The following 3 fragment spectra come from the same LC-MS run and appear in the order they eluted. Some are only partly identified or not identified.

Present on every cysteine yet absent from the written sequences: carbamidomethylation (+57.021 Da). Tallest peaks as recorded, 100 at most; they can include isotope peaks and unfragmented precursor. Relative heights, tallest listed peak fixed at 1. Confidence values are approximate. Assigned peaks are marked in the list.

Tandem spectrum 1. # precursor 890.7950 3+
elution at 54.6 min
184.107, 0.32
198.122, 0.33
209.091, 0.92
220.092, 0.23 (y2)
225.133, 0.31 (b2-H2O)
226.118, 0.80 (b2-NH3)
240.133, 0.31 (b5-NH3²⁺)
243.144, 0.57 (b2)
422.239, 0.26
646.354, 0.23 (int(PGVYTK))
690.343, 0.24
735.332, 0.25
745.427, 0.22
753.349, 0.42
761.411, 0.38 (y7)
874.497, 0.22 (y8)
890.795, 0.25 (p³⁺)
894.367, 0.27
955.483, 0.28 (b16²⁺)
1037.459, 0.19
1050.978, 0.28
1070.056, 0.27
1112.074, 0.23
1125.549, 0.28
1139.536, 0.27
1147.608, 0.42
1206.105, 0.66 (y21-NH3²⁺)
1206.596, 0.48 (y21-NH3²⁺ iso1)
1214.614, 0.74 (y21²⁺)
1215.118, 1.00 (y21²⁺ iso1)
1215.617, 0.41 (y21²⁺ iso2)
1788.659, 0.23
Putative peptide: NKPGVYTKVCNYVSWIKQTIASN
Reliability: 0.60

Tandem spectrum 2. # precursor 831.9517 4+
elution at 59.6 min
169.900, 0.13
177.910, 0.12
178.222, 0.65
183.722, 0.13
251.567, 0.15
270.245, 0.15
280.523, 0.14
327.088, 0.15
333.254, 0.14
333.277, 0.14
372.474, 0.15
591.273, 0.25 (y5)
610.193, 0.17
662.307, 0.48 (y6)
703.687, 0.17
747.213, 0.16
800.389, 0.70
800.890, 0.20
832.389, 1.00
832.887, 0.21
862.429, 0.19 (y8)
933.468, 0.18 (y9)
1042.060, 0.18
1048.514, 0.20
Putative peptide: RNVQALEIELQSQLALKQSLEASLAETEGR
Reliability: 0.60

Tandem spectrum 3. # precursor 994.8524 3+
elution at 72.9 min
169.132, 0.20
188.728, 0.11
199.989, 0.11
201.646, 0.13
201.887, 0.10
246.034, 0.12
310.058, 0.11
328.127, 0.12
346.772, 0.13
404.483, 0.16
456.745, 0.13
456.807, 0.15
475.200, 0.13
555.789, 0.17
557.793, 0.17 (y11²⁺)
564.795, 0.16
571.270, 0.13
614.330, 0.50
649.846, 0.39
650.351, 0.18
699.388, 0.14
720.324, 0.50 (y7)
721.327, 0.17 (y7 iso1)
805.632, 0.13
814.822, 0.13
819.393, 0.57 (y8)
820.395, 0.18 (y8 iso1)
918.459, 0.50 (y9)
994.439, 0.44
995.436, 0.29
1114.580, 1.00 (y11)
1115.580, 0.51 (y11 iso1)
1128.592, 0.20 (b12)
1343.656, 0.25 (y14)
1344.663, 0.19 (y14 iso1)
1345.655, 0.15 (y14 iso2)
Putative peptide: AVGIDLGTTNSVVAVLEGGDPVVVANSEGSR
Reliability: 0.60

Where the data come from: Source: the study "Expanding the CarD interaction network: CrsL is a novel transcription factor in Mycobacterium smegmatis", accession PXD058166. The sample was prepared from Mycolicibacterium smegmatis. Conditions of this sample: material: cells; genotype: CarD-FLAG; treatment: anhydrotetracycline induction; dose: 1 ng/mL anhydrotetracycline; time: exponential phase (6 h); medium: Middlebrook 7H9 with 0.2% glycerol and 0.05% Tween 80; extract: anti-FLAG immunoprecipitation eluate. Protease used: trypsin. These are HCD spectra acquired on Orbitrap Fusion Lumos.